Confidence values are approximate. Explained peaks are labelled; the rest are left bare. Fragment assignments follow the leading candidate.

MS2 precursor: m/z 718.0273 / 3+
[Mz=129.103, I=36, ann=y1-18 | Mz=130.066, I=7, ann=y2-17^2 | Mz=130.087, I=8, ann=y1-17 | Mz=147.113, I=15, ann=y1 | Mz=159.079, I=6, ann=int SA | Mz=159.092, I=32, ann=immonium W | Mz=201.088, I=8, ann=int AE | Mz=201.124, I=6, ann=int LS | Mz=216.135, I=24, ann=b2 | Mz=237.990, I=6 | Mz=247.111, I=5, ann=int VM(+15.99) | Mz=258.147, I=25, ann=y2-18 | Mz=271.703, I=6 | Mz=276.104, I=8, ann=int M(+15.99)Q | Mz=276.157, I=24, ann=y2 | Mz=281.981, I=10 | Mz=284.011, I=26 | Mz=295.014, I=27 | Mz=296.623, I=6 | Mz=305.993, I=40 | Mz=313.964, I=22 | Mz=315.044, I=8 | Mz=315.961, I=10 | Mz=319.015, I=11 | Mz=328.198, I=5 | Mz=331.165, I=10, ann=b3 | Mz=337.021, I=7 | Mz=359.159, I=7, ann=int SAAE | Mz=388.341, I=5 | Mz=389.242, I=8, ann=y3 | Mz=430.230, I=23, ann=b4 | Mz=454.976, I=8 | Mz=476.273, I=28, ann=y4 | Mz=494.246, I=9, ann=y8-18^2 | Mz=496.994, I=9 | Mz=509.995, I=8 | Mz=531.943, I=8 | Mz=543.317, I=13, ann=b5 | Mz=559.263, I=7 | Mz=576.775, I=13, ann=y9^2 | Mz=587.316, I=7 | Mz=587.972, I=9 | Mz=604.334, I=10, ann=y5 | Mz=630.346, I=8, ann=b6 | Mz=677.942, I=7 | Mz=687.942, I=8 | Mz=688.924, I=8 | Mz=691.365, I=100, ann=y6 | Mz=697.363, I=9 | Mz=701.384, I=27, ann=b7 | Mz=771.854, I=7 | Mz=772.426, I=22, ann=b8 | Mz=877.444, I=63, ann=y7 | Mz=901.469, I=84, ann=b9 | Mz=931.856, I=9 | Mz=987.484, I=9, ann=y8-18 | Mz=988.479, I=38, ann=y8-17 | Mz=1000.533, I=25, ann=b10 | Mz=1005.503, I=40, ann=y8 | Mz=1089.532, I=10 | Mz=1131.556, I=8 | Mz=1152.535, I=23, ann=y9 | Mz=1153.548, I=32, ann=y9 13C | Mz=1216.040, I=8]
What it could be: {"SKDVLSAAEVM(+15.99)QWSQSLEK": "high"}
Modified residues: oxidation on M11
Formula: C92H150N24O33S
Precursor mass error: +3.8 ppm
Intensity explained: 71%
Cleavages seen: 17 of 18
Protein: Regulator of G-protein signaling 1 (RGS1, Q08116)
Position in protein: 70-88
Species: Homo sapiens
Residues the ladder does not order: S1-K2

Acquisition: The sample originates from Homo sapiens. Protein cleavage by trypsin. Spectra were acquired by HCD fragmentation.